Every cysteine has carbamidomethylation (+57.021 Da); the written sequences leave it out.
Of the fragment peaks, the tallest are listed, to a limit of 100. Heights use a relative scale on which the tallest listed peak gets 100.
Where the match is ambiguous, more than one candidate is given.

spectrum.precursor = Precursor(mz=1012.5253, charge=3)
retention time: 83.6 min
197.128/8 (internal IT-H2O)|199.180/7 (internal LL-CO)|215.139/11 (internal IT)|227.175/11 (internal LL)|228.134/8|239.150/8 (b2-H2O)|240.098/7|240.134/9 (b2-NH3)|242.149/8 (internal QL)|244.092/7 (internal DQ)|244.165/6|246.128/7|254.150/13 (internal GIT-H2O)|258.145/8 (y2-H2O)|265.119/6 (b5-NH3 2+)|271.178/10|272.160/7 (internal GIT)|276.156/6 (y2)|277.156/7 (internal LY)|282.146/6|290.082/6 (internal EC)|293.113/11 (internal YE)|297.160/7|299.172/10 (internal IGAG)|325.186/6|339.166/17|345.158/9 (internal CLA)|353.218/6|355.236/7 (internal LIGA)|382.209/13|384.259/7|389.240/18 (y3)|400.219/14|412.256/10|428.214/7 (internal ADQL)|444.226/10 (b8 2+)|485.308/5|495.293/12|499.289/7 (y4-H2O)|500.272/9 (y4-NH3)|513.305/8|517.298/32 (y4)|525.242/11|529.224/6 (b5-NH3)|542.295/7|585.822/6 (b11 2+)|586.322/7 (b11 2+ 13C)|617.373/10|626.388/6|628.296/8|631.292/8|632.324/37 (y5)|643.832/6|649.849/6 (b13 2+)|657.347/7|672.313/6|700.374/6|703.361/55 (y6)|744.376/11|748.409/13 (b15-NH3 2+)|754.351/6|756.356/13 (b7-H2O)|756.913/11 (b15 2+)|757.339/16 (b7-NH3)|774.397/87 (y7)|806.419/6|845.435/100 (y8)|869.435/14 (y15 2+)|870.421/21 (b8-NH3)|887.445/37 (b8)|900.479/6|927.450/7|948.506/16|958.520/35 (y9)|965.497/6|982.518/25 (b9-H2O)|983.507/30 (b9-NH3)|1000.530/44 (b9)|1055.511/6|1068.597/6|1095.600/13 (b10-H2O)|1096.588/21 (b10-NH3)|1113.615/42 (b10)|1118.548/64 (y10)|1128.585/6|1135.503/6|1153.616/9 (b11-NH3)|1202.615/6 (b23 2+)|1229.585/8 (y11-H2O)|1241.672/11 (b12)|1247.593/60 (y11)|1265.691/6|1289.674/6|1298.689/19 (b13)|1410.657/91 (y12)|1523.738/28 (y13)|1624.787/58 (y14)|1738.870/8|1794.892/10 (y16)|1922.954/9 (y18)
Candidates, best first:
* QKSSDEVLLIGAGITLYECLAAADQLEK (99%)
Modified residues: only the fixed ones | Theoretical neutral mass: 3034.5533 Da | Error: +0.3 ppm | Share of listed intensity explained: 79% | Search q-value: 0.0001 | Protein match: transketolase (Tkt, Q9VHN7) | Residues: 501-528 | Neutral mass: 3034.554 Da

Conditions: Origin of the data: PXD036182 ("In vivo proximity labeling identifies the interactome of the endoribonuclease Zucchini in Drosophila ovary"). In terms of species, the sample is from Drosophila melanogaster. The protease used was trypsin. MS instrument: Orbitrap Eclipse | fragmentation: HCD.